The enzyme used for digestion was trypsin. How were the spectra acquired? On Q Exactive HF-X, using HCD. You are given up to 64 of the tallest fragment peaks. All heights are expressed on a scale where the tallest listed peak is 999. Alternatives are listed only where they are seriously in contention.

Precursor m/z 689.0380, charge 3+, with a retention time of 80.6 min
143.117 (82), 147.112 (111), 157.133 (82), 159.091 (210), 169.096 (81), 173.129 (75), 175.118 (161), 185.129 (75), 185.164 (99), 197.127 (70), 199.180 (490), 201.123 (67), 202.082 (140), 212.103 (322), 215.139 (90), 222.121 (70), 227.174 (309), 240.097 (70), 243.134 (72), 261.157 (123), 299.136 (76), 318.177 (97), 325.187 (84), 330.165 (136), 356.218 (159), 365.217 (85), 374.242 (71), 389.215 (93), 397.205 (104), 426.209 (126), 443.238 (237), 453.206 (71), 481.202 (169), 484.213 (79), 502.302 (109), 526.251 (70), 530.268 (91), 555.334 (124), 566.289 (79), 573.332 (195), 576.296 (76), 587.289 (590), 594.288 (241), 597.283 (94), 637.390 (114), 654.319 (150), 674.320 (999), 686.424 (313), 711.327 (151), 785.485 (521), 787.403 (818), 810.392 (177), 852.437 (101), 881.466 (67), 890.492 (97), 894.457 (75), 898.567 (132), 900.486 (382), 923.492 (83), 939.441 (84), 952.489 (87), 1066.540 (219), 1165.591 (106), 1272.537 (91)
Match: LIEPAIDEANVILSGSPGNR, 99%
Mods: none
Formula: C89H149N25O31
Bonds covered: 13 of 19
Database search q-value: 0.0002
Precursor neutral mass: 2064.092 Da
Labelled peaks:
143.117 82 unassigned
147.112 111 unassigned
157.133 82 internal AI-CO
159.091 210 unassigned
169.096 81 internal PA
173.129 75 internal LS-CO
175.118 161 y1
185.129 75 internal AI
185.164 99 unassigned
197.127 70 unassigned
199.180 490 a2
201.123 67 internal LS
202.082 140 unassigned
212.103 322 unassigned
215.139 90 internal IE-CO
222.121 70 y4²⁺
227.174 309 b2
240.097 70 unassigned
243.134 72 internal IE
261.157 123 unassigned
299.136 76 internal GSPG
318.177 97 unassigned
325.187 84 unassigned
330.165 136 unassigned
356.218 159 b3
365.217 85 unassigned
374.242 71 unassigned
389.215 93 unassigned
397.205 104 internal PAID
426.209 126 y4-NH3
443.238 237 y4
453.206 71 unassigned
481.202 169 unassigned
484.213 79 unassigned
502.302 109 unassigned
526.251 70 internal PAIDE
530.268 91 y5
555.334 124 unassigned
566.289 79 unassigned
573.332 195 unassigned
576.296 76 unassigned
587.289 590 y6
594.288 241 unassigned
597.283 94 internal PAIDEA
637.390 114 b6
654.319 150 unassigned
674.320 999 y7
686.424 313 unassigned
711.327 151 unassigned
785.485 521 unassigned
787.403 818 y8
810.392 177 unassigned
852.437 101 unassigned
881.466 67 b8
890.492 97 unassigned
894.457 75 unassigned
898.567 132 unassigned
900.486 382 y9
923.492 83 unassigned
939.441 84 unassigned
952.489 87 b9
1066.540 219 b10
1165.591 106 b11
1272.537 91 unassigned